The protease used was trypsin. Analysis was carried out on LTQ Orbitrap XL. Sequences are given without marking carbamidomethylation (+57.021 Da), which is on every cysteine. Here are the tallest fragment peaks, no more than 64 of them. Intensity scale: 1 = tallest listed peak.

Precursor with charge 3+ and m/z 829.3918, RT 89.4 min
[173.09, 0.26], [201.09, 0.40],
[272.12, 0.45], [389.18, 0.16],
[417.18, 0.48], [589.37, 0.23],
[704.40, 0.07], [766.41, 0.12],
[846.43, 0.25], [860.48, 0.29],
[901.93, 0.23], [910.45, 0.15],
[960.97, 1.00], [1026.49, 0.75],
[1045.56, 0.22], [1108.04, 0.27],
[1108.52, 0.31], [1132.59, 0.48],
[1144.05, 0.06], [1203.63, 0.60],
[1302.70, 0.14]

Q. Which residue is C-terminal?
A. That is lysine (K).

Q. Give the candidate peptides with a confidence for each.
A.
- EAAYMTQCTQVASGQGVDAATAKK, 0.99

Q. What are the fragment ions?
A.
* 173.09 = a(2)
* 201.09 = b(2)
* 272.12 = b(3)
* 417.18 = b(4)-H2O
* 589.37 = y(6)
* 704.40 = y(7)
* 766.41 = y(16)++
* 846.43 = y(17)++
* 860.48 = y(9)
* 901.93 = y(18)-NH3++
* 910.45 = y(18)++
* 960.97 = y(19)++
* 1026.49 = y(20)++
* 1045.56 = y(11)
* 1108.04 = y(21)++
* 1132.59 = y(12)
* 1203.63 = y(13)
* 1302.70 = y(14)

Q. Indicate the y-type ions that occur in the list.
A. y6, y7, y9, y11, y12, y13, y14, y16, y17, y18, y19, y20 and y21.

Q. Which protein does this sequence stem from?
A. Secreted protein (PP_5525, A0A140FW79), residues 31 to 54.